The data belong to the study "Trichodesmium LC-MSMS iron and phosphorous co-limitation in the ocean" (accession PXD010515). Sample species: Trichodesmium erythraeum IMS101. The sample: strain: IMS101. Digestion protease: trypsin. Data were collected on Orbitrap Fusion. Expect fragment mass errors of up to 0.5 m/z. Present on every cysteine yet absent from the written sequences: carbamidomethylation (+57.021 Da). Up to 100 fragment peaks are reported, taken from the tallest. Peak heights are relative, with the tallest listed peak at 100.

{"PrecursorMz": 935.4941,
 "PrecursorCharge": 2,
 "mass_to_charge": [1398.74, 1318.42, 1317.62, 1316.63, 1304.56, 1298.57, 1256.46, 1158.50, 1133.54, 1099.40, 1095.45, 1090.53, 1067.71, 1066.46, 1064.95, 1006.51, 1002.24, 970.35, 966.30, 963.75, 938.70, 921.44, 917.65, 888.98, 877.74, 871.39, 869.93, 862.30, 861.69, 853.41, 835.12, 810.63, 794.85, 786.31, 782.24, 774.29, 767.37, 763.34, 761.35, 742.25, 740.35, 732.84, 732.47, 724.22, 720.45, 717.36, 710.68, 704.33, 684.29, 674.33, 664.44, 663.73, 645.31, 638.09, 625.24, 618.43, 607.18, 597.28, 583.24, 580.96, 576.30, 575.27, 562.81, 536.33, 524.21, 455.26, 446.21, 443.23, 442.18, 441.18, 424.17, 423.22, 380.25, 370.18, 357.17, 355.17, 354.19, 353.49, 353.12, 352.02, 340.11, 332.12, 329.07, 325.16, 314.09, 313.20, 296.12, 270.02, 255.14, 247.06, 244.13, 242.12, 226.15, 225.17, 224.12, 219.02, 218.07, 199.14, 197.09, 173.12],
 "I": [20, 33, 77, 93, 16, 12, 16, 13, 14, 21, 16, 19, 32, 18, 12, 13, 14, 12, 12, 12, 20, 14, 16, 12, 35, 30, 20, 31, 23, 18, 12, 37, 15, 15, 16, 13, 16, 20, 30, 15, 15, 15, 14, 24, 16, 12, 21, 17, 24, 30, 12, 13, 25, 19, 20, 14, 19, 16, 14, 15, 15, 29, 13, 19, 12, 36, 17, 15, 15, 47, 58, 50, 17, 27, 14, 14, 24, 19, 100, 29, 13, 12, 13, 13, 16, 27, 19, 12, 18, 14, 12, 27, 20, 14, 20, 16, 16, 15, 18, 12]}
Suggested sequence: QLQAIPELDSTVEVEAK
Match confidence: 99%
Elemental formula: C81H136N20O30
Calculated mass: 1868.9731 Da
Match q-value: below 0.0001
Fragment assignments: 218.07 (y2) | 446.21 (y4) | 575.27 (y5) | 674.33 (y6) | 862.30 (y8) | 1090.53 (y10) | 1316.63 (y12) | 871.39 (y16 2+) | 242.12 (b2) | 370.18 (b3) | 441.18 (b4) | 1095.45 (b10) | 1298.57 (y12-H2O) | 224.12 (b2-H2O) | 353.12 (b3-NH3) | 423.22 (b4-H2O) | 424.17 (b4-NH3) | 536.33 (b5-H2O) | 763.34 (b7-NH3) | 442.18 (b4 M+1) | 1317.62 (y12 M+1)